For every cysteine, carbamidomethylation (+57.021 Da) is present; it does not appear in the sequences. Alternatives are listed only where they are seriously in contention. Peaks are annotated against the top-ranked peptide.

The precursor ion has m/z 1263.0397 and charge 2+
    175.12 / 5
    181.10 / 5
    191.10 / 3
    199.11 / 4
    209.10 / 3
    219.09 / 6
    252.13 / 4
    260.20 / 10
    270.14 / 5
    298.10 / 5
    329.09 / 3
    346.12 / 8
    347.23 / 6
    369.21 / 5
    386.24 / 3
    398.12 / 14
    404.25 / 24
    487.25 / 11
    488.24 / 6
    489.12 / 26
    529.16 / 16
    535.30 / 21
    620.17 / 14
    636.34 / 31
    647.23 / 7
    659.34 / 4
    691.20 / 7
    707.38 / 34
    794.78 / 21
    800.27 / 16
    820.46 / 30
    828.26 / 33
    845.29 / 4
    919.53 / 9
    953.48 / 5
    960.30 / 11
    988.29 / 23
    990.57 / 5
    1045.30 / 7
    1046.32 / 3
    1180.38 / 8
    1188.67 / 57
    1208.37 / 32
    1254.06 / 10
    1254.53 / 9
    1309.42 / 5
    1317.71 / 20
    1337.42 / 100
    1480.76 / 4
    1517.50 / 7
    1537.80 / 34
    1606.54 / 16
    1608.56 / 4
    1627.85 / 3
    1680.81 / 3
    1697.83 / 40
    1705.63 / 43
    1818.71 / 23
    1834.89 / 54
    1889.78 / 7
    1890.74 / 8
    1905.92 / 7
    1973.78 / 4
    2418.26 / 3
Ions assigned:
260.20: y2
347.23: y3
404.25: y4
535.30: y5
636.34: y6
707.38: y7
820.46: y8
919.53: y9
990.57: y10
1188.67: y12
1317.71: y13
1537.80: y15
1697.83: y16
1834.89: y17
1905.92: y18
329.09: b3
489.12: b4
620.17: b5
691.20: b6
828.26: b7
988.29: b8
1208.37: b10
1337.42: b11
1705.63: b15
1818.71: b16
386.24: y4-H2O
1680.81: y16-NH3
1517.50: b13-H2O
794.78: b14-H2O^2+
1973.78: b18-NH3
800.27: a7
960.30: a8
1180.38: a10
1309.42: a11
1254.53: p-NH3^2+
181.10: PT-H2O internal
199.11: PT internal
209.10: AH internal
252.13: PTA-H2O internal
270.14: PTA internal
298.10: HC internal
369.21: PTAV internal
Peptide matches:
1) CAN(-nh3)CMAHCGYEPTAVLATMGSLK (0.70)
Precursor neutral mass: 2524.065 Da

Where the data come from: This sample is of Streptomyces rimosus subsp. rimosus origin. Experimental condition: material: cells. For digestion, trypsin was used. The peptides were measured on Q Exactive HF. Fragment peaks have been charge-reduced to 1+ wherever their charge could be determined.